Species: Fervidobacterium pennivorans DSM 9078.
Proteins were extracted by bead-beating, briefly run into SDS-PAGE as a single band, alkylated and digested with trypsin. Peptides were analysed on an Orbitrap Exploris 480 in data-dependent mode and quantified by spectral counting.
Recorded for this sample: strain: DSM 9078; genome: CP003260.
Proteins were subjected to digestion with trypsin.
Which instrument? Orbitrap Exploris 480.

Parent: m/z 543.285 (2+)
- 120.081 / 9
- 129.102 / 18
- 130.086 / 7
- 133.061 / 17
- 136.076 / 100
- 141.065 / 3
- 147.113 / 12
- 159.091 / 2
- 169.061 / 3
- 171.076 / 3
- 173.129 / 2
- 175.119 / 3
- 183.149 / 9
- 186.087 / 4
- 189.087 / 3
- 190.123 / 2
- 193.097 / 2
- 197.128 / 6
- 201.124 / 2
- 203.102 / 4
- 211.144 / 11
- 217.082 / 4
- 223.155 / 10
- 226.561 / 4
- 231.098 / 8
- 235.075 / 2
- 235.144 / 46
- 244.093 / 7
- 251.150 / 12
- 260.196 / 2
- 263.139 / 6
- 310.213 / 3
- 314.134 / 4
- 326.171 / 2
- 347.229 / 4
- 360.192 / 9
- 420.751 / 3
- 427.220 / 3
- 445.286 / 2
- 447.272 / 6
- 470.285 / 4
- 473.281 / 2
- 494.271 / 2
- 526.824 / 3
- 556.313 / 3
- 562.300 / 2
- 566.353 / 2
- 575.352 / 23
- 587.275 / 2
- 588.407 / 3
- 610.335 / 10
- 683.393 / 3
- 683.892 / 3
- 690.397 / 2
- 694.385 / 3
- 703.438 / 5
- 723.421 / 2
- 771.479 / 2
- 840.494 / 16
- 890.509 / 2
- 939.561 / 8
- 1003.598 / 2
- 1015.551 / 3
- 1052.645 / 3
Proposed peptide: HIPVYITEN
Posterior probability: 0.65
Alternatives: another sequence or form (prob. 0.35)
Peak annotations:
133.061	y1 +N
251.150	b2 +HI
447.272	b4 +PV
610.335	b5 +Y
723.421	b6 +I
244.093	y2-H2O
223.155	a2
310.213	internal IPV
360.192	internal PVY
136.076	immonium Y